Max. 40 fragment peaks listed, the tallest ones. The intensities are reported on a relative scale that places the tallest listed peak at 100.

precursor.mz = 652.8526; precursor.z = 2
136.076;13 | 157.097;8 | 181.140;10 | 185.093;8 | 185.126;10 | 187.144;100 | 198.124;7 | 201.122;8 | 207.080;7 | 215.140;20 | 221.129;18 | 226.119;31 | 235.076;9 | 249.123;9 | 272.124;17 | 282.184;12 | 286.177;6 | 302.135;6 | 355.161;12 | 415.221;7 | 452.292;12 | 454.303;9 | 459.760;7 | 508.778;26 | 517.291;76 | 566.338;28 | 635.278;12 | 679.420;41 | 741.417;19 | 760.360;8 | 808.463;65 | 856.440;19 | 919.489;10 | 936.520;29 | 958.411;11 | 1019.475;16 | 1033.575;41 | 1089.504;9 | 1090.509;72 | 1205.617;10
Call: VGDPQELNGITR[Label:13C(6)]
Confidence: 99%
PTMs: a heavy SILAC label on R12 | Formula: C48[13C]6H91N17O20 | Theoretical neutral mass: 1303.6828 Da | Mass error: +6.0 ppm | Share of listed intensity explained: 67% | Backbone bonds with an ion: 10 of 11 | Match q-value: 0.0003 | Observed mass: 1303.691 Da | Residues whose order the peaks leave open: G9-I10
Annotation:
- 187.144: int IT-CO
- 517.291: y9++
- 808.463: y7+
- 1033.575: y9+
- 679.420: y6+
- 226.119: int PQ
- 936.520: y8+
- 566.338: y5+
- 508.778: y9-NH3++
- 215.140: int IT
- 272.124: b3+
- 282.184: y2+
- 355.161: int PQE
- 452.292: y4+
- 1205.617: y11+
- 181.140: y1+
- 919.489: y8-NH3+
- 157.097: b2+
- 198.124: int PQ-CO
- 459.760: y8-H2O++

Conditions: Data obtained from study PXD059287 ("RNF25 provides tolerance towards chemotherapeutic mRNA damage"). Sampled organism(s): Homo sapiens. Conditions of this sample: strain: HAP1; material: cells; dose: 5 µM; time: 4 hours; extract: diGly (ubiquitin remnant) peptide enrichment. Digested with trypsin. Instrument: Q Exactive Plus (fragmentation by HCD).